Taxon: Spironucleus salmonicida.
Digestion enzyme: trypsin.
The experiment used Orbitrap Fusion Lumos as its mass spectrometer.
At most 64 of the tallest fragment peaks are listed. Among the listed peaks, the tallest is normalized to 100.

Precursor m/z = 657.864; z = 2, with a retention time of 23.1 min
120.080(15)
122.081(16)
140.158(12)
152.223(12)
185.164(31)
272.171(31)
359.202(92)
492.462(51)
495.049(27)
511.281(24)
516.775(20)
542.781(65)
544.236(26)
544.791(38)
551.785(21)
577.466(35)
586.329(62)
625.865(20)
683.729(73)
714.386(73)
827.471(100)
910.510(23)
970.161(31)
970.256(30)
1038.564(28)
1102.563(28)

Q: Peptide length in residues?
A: Length: 11 residues.

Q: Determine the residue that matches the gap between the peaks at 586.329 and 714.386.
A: It works out to 128.057, which fits glutamine (Q) (residue mass 128.059).

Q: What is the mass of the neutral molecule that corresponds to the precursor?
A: Using (m/z − 1.00728) × 2, the mass is 1313.713 Da.

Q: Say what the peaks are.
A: 185.16 = a2+, 272.17 = y2+, 359.20 = y3+, 542.78 = y9-H2O++, 551.79 = y9++, 586.33 = y5+, 625.87 = p-CH4SO++, 714.39 = y6+, 827.47 = y7+, 910.51 = y8-CH4SO+, 1038.56 = y9-CH4SO+, 1102.56 = y9+

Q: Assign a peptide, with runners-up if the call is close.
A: LVQM[Oxidation]LQNLSPR [0.99]

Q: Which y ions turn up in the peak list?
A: y2, y3, y5, y6, y7 and y9.